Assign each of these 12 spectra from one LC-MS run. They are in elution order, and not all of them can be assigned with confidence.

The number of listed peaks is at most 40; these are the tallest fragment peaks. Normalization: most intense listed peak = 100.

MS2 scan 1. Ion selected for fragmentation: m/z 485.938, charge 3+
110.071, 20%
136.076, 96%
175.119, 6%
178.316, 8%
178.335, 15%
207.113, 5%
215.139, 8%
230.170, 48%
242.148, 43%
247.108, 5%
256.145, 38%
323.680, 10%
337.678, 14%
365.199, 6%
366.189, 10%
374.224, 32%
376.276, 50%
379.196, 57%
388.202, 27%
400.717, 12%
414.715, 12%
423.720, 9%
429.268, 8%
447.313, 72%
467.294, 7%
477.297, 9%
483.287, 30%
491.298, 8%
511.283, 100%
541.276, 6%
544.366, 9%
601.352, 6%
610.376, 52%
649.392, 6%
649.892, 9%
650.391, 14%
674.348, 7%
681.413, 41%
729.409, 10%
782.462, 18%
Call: [TMT6plex]-SGHYTAYAK[TMT6plex] (prob. 99%)
Order not shown by the fragments: S1-G2
Assignments: [(511.283, "b3"), (136.076, "Y immonium"), (447.313, "y2"), (379.196, "b5-H2O 2+"), (610.376, "y3"), (376.276, "y1"), (230.170, "whole tag"), (681.413, "y4"), (256.145, "b3 2+"), (374.224, "b2"), (483.287, "a3"), (388.202, "b5 2+"), (110.071, "H immonium"), (782.462, "y5"), (337.678, "b4 2+"), (414.715, "b6-H2O 2+"), (423.720, "b6 2+"), (674.348, "b4")]

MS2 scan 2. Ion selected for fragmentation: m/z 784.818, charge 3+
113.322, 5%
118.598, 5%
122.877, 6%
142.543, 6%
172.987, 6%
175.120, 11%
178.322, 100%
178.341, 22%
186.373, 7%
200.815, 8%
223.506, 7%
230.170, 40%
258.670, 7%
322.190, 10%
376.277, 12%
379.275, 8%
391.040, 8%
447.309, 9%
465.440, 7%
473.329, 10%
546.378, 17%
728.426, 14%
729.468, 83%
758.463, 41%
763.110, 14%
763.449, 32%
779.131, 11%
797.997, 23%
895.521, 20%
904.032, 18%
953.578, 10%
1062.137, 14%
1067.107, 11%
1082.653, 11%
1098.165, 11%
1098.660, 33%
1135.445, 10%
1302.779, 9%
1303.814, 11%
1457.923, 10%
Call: [TMT6plex]-EK[TMT6plex]VLGK[TMT6plex]DHPDVAK[TMT6plex] (prob. 90%)
Order not shown by the fragments: E1-D7, P9-D10
Assignments: [(729.468, "b7 2+"), (758.463, "y5"), (230.170, "whole tag"), (797.997, "b8 2+"), (895.521, "y6"), (904.032, "b10 2+"), (546.378, "y3"), (376.277, "y1"), (779.131, "precursor-NH3 3+"), (1457.923, "b7"), (953.578, "b11 2+"), (447.309, "y2")]

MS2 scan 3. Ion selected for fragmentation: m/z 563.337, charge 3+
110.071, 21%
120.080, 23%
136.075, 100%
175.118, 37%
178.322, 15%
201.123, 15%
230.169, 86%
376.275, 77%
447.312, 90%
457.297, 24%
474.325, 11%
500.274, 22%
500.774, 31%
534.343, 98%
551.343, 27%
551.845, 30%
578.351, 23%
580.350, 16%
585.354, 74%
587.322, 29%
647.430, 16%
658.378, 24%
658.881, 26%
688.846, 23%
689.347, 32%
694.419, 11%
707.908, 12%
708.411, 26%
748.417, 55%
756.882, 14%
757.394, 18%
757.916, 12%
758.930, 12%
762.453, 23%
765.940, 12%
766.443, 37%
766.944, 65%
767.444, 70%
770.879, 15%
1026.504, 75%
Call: [TMT6plex]-IEDLEK[TMT6plex]EVVR (prob. 90%)
Order not shown by the fragments: I1-D3, L4-E7
Assignments: [(230.169, "whole tag"), (175.118, "y1"), (551.845, "y7 2+ isotope"), (587.322, "b3"), (551.343, "y7 2+"), (658.881, "b7 2+ isotope"), (658.378, "b7 2+"), (707.908, "b8 2+")]

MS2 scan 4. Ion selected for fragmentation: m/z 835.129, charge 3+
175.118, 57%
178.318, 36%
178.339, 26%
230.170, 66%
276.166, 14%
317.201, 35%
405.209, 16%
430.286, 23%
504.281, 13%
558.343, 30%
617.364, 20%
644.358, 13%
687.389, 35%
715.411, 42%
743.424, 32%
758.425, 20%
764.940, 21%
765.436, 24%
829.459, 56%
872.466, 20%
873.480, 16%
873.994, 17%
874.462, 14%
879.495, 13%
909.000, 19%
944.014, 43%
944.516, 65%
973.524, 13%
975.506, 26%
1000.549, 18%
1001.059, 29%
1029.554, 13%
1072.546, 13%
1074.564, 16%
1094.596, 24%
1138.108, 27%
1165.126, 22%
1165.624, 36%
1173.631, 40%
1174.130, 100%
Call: [TMT6plex]-SLQEANAEK[TMT6plex]VTQEIVTER (prob. 99%)
Order not shown by the fragments: A7-E8, T16-E17
Assignments: [(230.170, "whole tag"), (944.516, "b13 2+ isotope"), (175.118, "y1"), (829.459, "precursor-NH3 3+"), (944.014, "b13 2+"), (715.411, "b9 2+"), (1165.624, "b17 2+ isotope"), (687.389, "b4"), (317.201, "b1"), (558.343, "b3"), (1001.059, "b14 2+ isotope"), (975.506, "y8"), (765.436, "b10 2+ isotope"), (430.286, "b2"), (1165.126, "b17 2+"), (764.940, "b10 2+"), (758.425, "b5"), (617.364, "y5"), (872.466, "b6"), (909.000, "y14 2+"), (1000.549, "b14 2+"), (1074.564, "y9"), (873.480, "y13 2+"), (405.209, "y3"), (874.462, "y7"), (879.495, "b12 2+"), (1072.546, "b8"), (973.524, "y15 2+"), (504.281, "y4")]

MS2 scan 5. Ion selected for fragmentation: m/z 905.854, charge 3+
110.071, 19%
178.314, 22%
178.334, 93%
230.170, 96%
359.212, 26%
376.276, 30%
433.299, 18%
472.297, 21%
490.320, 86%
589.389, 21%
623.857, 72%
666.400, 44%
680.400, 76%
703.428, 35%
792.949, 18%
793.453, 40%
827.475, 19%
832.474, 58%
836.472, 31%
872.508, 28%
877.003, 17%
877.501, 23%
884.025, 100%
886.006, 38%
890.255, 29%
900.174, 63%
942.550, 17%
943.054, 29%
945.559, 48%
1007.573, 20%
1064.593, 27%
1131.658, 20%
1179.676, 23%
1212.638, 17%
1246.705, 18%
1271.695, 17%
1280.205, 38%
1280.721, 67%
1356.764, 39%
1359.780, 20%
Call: [TMT6plex]-EISESK[TMT6plex]NLPQSVIENVGGK[TMT6plex] (prob. 99%)
Order not shown by the fragments: S3-N7, P9-Q10
Assignments: [(230.170, "whole tag"), (490.320, "y3"), (680.400, "b8 2+"), (623.857, "b7 2+"), (900.174, "precursor-NH3 3+"), (832.474, "y6"), (945.559, "y7"), (1356.764, "y11"), (886.006, "b12 2+"), (703.428, "y5"), (836.472, "b11 2+"), (376.276, "y1"), (943.054, "b13 2+ isotope"), (359.212, "b1"), (877.501, "b12-NH3 2+"), (589.389, "y4"), (472.297, "b2"), (1131.658, "y9"), (1359.780, "b8"), (827.475, "b11-H2O 2+"), (433.299, "y2"), (1246.705, "b7"), (792.949, "b10 2+"), (877.003, "b12-H2O 2+"), (942.550, "b13 2+")]

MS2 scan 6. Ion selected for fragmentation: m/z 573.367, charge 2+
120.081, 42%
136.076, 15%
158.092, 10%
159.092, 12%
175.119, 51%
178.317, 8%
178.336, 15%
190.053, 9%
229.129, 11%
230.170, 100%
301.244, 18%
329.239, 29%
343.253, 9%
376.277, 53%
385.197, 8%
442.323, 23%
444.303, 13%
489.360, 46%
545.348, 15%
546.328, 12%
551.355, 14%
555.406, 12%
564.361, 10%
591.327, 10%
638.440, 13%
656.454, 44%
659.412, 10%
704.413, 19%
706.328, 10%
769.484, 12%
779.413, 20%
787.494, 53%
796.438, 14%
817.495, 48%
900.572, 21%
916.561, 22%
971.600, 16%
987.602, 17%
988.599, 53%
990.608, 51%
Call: [TMT6plex]-VLLTMIAR (prob. 99%)
Order not shown by the fragments: none
Assignments: [(230.170, "whole tag"), (787.494, "b5"), (175.119, "y1"), (817.495, "y7"), (656.454, "b4"), (329.239, "b1"), (442.323, "b2"), (900.572, "b6"), (704.413, "y6"), (301.244, "a1"), (638.440, "b4-H2O"), (555.406, "b3"), (769.484, "b5-H2O"), (229.129, "y2-NH3"), (564.361, "precursor-H2O 2+"), (591.327, "y5"), (158.092, "y1-NH3")]

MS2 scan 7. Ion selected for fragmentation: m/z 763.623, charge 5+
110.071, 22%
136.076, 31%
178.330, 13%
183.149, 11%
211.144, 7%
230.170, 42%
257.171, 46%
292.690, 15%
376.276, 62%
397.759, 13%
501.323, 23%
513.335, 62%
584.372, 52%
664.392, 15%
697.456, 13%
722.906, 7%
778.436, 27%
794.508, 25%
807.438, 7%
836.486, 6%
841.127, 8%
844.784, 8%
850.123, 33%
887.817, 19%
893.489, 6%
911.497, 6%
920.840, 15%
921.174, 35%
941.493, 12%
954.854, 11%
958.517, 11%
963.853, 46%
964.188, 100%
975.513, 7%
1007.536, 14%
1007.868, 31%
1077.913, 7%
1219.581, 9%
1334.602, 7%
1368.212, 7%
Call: [TMT6plex]-TGLYNYYDDEK[TMT6plex]EK[TMT6plex]LQIVEMPLAHK[TMT6plex] (prob. 99%)
Order not shown by the fragments: T1-L3, Y7-D8, E10-L14
Assignments: [(964.188, "b18 3+ isotope"), (376.276, "y1"), (513.335, "y2"), (584.372, "y3"), (963.853, "b18 3+"), (257.171, "y2 2+"), (230.170, "whole tag"), (921.174, "b17 3+ isotope"), (850.123, "b15 3+"), (136.076, "Y immonium"), (1007.868, "b19 3+ isotope"), (778.436, "b5"), (794.508, "y5"), (501.323, "b3"), (110.071, "H immonium"), (887.817, "b16 3+"), (292.690, "y3 2+"), (920.840, "b17 3+"), (664.392, "b4"), (1007.536, "b19 3+"), (397.759, "y5 2+"), (697.456, "y4"), (941.493, "b6"), (183.149, "internal PL-CO"), (1219.581, "b8"), (1334.602, "b9"), (807.438, "b14 3+"), (211.144, "internal PL")]

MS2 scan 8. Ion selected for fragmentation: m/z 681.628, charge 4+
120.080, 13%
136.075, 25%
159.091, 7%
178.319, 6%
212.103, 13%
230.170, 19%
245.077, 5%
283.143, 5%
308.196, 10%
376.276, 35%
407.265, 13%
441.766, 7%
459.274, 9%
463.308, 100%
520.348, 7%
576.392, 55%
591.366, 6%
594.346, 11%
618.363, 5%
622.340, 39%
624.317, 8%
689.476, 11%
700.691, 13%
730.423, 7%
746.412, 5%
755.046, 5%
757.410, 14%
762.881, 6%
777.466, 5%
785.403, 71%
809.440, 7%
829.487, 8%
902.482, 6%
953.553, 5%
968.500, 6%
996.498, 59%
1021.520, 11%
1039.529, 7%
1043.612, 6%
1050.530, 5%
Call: [TMT6plex]-TAGYYPNPPLVLSSDETLISK[TMT6plex] (prob. 90%)
Order not shown by the fragments: T1-G3, P6-N7, P8-T17
Assignments: [(463.308, "y2"), (785.403, "b5"), (996.498, "b7"), (576.392, "y3"), (622.340, "b4"), (376.276, "y1"), (136.075, "Y immonium"), (230.170, "whole tag"), (757.410, "a5"), (212.103, "internal PN"), (407.265, "internal PPLV"), (689.476, "y4"), (594.346, "a4"), (308.196, "internal PPL"), (459.274, "b3"), (520.348, "internal PPLVL"), (968.500, "a7"), (245.077, "internal DE"), (618.363, "internal PNPPLV")]

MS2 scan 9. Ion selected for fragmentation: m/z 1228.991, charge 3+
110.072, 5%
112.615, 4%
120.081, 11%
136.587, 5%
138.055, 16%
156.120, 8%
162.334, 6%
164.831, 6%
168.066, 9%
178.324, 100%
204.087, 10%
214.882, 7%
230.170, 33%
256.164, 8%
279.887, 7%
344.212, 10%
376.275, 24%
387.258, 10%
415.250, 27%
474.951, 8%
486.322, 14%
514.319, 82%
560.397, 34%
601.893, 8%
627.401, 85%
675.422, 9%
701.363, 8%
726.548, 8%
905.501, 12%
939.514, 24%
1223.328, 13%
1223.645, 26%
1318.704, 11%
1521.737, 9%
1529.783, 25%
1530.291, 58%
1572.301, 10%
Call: [TMT6plex]-NAVIPQYQALFSMDK[TMT6plex]C[Carbamidomethyl]ELNVTEDALK[TMT6plex] (prob. 90%)
Order not shown by the fragments: P5-D14, K15-E22, A24-L25
Assignments: [(627.401, "b4"), (514.319, "b3"), (1530.291, "y22 2+ isotope"), (560.397, "y3"), (230.170, "whole tag"), (415.250, "b2"), (1529.783, "y22 2+"), (939.514, "y12 2+"), (376.275, "y1"), (486.322, "a3"), (120.081, "F immonium"), (344.212, "b1"), (387.258, "a2"), (675.422, "y4"), (701.363, "internal PQYQAL")]

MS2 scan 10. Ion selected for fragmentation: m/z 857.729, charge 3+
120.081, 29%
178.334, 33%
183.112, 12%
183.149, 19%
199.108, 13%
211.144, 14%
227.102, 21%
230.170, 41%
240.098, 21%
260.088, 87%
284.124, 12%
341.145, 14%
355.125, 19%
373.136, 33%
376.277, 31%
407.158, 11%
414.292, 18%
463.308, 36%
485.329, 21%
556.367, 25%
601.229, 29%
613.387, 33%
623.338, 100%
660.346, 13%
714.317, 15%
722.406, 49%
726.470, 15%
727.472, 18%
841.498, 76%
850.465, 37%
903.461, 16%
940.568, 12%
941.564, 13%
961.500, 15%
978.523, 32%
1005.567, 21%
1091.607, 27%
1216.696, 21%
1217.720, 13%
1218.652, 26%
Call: [Acetyl]-ASGDFC[Carbamidomethyl]SPGEGMEILQQVC[Carbamidomethyl]SK[TMT6plex] (prob. 90%)
Order not shown by the fragments: A1-D4, F5-I14
Assignments: [(623.338, "y3"), (260.088, "internal SGD"), (722.406, "y4"), (230.170, "whole tag"), (850.465, "y5"), (463.308, "y2"), (373.136, "b4"), (978.523, "y6"), (376.277, "y1"), (601.229, "internal PGEGME"), (120.081, "F immonium"), (1091.607, "y7"), (240.098, "b3-H2O"), (355.125, "b4-H2O"), (961.500, "y6-NH3"), (341.145, "internal PGEG"), (284.124, "internal PGE"), (407.158, "internal SGDF")]

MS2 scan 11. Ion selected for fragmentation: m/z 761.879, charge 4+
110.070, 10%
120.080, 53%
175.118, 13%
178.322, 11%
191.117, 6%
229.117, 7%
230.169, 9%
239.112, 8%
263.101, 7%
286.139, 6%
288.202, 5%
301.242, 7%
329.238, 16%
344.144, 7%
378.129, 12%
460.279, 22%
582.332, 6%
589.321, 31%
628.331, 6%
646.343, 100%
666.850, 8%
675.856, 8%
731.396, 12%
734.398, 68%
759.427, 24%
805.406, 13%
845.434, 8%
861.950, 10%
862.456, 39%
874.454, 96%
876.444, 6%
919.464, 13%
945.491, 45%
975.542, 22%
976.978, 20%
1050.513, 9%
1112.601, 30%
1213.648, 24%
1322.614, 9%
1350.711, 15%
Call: [TMT6plex]-VMEGLDAFDDLMQHTHIQPWYLR (prob. 99%)
Order not shown by the fragments: M12-Q13, P19-Y21
Assignments: [(646.343, "b4"), (874.454, "b6"), (734.398, "y5"), (120.080, "F immonium"), (945.491, "b7"), (862.456, "y6"), (589.321, "b3"), (1112.601, "y8"), (1213.648, "y9"), (759.427, "b5"), (975.542, "y7"), (460.279, "b2"), (976.978, "y15 2+"), (329.238, "b1"), (1350.711, "y10"), (919.464, "y14 2+"), (805.406, "y12 2+"), (175.118, "y1"), (378.129, "internal FDD"), (861.950, "y13 2+"), (110.070, "H immonium"), (230.169, "whole tag"), (1322.614, "b10"), (1050.513, "y16 2+"), (675.856, "y10 2+"), (666.850, "y10-H2O 2+"), (845.434, "y6-NH3"), (239.112, "internal HT"), (229.117, "internal LD"), (344.144, "internal DDL"), (301.242, "a1"), (263.101, "internal FD"), (286.139, "internal GLD"), (628.331, "b4-H2O"), (288.202, "y2")]

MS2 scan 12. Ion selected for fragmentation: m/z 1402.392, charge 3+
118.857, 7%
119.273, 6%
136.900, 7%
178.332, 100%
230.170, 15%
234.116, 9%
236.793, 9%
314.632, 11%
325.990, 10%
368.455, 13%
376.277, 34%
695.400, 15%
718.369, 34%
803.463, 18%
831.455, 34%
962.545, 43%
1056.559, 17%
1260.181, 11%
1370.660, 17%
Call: [TMT6plex]-TSWNIPQPGEGDVREEALSTGGLDLIFMPGLGFDK[TMT6plex] (prob. 60%); else other (prob. 40%)
Assignments: [(962.545, "y7"), (376.277, "y1"), (718.369, "b4"), (831.455, "b5"), (803.463, "a5"), (1056.559, "b7"), (695.400, "y4"), (230.170, "whole tag")]

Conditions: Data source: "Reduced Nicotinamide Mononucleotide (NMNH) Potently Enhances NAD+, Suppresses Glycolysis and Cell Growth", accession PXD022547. Organism: Homo sapiens. The digest was prepared with trypsin. MS2 spectra: HCD, acquired on Orbitrap Fusion Lumos.